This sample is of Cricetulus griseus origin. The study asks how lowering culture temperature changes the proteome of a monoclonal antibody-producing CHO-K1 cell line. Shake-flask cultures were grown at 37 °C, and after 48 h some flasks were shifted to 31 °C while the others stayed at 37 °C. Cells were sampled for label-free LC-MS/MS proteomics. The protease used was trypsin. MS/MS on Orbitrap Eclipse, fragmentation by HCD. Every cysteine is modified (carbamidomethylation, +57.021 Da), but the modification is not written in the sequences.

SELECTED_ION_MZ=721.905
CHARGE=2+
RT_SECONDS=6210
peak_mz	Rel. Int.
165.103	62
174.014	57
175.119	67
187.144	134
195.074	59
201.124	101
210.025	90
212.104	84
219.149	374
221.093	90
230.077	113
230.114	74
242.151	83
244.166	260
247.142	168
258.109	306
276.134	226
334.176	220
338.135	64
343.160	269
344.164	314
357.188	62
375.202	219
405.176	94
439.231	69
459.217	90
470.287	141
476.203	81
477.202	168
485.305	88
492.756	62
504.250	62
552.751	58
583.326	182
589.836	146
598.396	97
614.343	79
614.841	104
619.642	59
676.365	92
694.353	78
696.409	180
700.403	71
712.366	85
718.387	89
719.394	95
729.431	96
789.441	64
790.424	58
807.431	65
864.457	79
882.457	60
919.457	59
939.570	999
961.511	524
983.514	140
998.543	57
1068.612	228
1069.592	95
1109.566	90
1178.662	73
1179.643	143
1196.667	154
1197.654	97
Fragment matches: y2 +PK = 244.166, y4 +QL = 485.305, y5 +L = 598.396, y6 +M = 729.431, y8 +PL = 939.570, y8^2 = 470.287, y9 +E = 1068.612, y10 +Q = 1196.667, b2 +VF = 247.142, b3 +Q = 375.202, b4 +E = 504.250, y10-H2O = 1178.662, y10-NH3 = 1179.643, y10-H2O^2 = 589.836, b3-H2O = 357.188, a2 = 219.149, internal-FQE = 405.176, internal-PLMLQ = 583.326, internal-PLMLQL = 696.409
Match: VFQEPLMLQLPK
Estimated probability: 99%
Modified residues: none; Formula: C68H111N15O17S; Monoisotopic mass: 1441.8003 Da; Bonds covered: 7 of 11; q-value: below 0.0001; Protein's organism: Cricetulus griseus